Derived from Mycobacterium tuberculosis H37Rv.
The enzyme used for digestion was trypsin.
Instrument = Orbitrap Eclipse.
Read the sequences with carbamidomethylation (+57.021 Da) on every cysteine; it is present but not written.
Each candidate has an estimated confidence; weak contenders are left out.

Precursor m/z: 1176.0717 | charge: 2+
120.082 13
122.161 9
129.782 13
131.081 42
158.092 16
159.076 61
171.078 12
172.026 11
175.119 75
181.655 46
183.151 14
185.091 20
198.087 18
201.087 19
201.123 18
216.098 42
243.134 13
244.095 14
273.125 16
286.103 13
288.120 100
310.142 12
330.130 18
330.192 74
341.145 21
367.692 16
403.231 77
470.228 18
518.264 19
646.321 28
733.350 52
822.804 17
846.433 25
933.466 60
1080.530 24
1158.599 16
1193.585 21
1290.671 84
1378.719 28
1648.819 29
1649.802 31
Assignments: 175.119 (y1 +R), 403.231 (y3 +ID), 646.321 (y6 +GAD), 733.350 (y7 +S), 846.433 (y8 +L), 933.466 (y9 +S), 1080.530 (y10 +F), 1290.671 (y12 +PL), 1648.819 (y16), 159.076 (b2 +SA), 288.120 (b3 +E), 158.092 (y1-17), 470.228 (b5-18), 131.081 (a2), 185.091 (internal SP), 198.087 (internal SQ-18), 201.087 (internal AE), 201.123 (internal LS), 216.098 (internal SQ), 243.134 (internal EL), 244.095 (internal GAD), 120.082 (Imm-F)
Sequences that fit:
1. SAELSQSPSSSPLFSLSGADIDR: 99%
Modified residues: none; Theoretical neutral mass: 2350.1288 Da; Precursor error: -0.0 ppm; Explained intensity: 68%; Bonds covered: 11 of 22; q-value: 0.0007; Protein match: L-threonine dehydratase biosynthetic IlvA (ilvA, P9WG95); Measured neutral mass: 2350.129 Da; Stretches of unproven order: S1-A2, L4-S7, P8-S11, P12-L13, G18-D20, I21-D22